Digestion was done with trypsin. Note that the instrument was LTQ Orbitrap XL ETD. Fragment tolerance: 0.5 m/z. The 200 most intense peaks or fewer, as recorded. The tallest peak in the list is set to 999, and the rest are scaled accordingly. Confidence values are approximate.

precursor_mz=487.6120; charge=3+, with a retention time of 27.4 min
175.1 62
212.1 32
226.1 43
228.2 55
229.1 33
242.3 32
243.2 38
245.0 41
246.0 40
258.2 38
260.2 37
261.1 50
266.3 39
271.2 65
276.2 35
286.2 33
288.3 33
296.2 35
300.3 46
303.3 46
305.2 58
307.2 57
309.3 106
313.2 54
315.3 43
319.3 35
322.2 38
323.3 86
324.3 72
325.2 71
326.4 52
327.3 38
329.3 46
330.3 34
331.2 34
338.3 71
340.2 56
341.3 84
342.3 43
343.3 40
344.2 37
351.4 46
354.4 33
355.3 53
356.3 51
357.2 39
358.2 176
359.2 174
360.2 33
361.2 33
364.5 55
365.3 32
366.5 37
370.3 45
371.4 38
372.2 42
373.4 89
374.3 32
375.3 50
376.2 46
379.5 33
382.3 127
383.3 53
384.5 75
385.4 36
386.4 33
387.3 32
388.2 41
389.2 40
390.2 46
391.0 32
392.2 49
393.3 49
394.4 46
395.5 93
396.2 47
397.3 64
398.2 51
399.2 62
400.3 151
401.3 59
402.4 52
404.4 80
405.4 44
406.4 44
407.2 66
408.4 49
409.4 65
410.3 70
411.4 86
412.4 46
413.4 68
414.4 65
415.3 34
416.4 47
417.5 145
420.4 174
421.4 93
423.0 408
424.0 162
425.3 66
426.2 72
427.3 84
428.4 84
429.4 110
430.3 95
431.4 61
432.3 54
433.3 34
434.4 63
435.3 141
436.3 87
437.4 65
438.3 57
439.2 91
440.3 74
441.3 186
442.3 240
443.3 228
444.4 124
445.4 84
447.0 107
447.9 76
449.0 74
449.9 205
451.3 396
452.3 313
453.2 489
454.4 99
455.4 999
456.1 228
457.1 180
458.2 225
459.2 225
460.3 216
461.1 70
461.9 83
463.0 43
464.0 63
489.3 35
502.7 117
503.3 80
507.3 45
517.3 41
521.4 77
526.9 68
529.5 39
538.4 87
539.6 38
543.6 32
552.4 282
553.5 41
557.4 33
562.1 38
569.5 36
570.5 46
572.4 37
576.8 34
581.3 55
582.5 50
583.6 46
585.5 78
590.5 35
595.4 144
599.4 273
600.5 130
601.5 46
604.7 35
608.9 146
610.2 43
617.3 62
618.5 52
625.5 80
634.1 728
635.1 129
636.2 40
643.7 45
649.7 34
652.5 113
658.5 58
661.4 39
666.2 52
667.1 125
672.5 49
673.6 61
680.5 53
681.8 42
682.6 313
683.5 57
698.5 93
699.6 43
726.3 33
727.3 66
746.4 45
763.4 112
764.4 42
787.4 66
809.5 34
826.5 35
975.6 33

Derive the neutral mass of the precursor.
It comes to 1459.814 Da, via (m/z − 1.00728) × 3.

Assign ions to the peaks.
358.2 = y3; 382.3 = b7²⁺; 420.4 = b4; 423.0 = y11³⁺ or b8-H2O²⁺; 455.4 = y12³⁺; 507.3 = b5; 552.4 = b10²⁺; 599.4 = y5; 600.5 = y5+i; 634.1 = y11²⁺; 682.6 = y12²⁺; 698.5 = y6; 699.6 = y6+i; 763.4 = b7; 764.4 = b7+i; 826.5 = y7; 975.6 = b9

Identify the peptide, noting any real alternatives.
  PPPQSQQVLKPNK | 99%